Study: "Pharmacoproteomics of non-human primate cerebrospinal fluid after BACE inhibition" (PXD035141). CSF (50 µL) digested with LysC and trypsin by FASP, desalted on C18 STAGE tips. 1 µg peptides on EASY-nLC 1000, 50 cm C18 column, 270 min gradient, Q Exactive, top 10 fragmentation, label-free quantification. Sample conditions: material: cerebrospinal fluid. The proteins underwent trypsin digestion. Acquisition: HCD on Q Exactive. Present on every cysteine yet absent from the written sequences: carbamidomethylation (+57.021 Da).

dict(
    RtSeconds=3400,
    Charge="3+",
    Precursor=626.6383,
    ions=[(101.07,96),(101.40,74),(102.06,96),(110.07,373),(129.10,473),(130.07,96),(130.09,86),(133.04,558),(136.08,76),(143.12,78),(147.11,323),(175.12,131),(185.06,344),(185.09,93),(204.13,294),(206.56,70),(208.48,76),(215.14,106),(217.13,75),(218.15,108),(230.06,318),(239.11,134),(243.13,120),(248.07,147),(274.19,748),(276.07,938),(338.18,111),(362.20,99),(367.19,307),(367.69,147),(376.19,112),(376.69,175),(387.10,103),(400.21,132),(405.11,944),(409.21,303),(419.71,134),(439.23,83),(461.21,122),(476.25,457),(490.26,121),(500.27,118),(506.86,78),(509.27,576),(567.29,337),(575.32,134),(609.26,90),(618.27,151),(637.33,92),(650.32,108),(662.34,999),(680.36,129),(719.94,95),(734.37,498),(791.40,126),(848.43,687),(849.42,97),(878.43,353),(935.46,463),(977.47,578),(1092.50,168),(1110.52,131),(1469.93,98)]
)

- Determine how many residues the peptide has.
  A total of 18 residues.

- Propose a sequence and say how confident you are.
  HTTVQTTSSGSGPFTDVR (99%)

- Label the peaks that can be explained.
  - immonium Q, 101.07
- immonium H, 110.07
- y1, 175.12
- b2, 239.11
- y2, 274.19
- y6++, 367.69
- b7-H2O++, 376.19
- b8-H2O++, 419.71
- b4, 439.23
- y4, 490.26
- b5, 567.29
- y5, 637.33
- b6-H2O, 650.32
- y6, 734.37
- y7, 791.40
- y8, 878.43
- y9, 935.46
- y11-NH3, 1092.50
Further peaks fit a co-eluting peptide: CDEWSVNSAGK (2+), giving y1 147.11, y2 204.13, b2 276.07, y4 362.20, b3 405.11, y5 476.25, y7 662.34, y8 848.43, y9 977.47